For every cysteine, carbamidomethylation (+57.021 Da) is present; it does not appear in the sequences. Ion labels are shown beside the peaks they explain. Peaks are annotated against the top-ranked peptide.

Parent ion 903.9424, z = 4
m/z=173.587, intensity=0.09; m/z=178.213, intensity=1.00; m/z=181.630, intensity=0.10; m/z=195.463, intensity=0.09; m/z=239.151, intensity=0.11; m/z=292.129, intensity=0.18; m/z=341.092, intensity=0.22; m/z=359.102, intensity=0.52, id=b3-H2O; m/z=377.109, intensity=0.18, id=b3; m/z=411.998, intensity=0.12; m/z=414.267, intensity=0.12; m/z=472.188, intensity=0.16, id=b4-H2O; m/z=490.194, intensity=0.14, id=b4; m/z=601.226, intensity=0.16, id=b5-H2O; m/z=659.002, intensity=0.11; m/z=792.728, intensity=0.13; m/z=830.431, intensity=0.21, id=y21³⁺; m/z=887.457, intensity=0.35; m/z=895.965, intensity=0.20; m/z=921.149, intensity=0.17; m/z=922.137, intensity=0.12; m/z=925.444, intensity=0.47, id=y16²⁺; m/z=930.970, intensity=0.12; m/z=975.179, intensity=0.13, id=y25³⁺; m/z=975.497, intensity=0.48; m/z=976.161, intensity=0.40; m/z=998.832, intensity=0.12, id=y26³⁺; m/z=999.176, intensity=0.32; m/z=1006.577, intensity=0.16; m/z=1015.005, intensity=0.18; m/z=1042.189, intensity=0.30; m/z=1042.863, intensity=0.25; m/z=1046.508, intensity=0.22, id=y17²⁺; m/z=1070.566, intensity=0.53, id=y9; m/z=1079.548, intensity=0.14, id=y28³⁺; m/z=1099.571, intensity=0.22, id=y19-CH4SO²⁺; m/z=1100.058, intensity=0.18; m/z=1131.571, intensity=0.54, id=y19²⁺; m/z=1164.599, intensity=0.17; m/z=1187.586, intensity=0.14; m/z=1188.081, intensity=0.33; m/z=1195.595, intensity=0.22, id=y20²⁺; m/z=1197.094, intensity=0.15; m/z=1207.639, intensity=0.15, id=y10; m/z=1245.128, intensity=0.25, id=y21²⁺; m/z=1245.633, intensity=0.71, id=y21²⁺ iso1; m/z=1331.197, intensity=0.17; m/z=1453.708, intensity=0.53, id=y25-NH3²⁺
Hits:
  ESCLEAYTGIVQGLK(+114.04)GDQENVHPDVM(+15.99)LVQPR | high
Modified residues: a diglycine remnant of ubiquitin on K15 and oxidation on M26; Error: +1.6 ppm; Backbone bonds with an ion: 11 of 30; Protein match: Importin subunit beta-1 (KPNB1, Q14974); Position in protein: 763-793; Protein's organism: Homo sapiens; Measured neutral mass: 3611.740 Da; Order taken from the database: E1-C3, Y7-I10, G13-L14, G16-V21, P23-R31

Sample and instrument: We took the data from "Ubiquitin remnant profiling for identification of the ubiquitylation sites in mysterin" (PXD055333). Biological source: Homo sapiens. Sample details: strain: HEK293T; material: cells; genotype: mysterin RING finger mutant (H4014N) overexpression; extract: K-ε-GG ubiquitin remnant peptide enrichment. The peptides come from proteins digested with trypsin. Instrument: Orbitrap Fusion Lumos, HCD.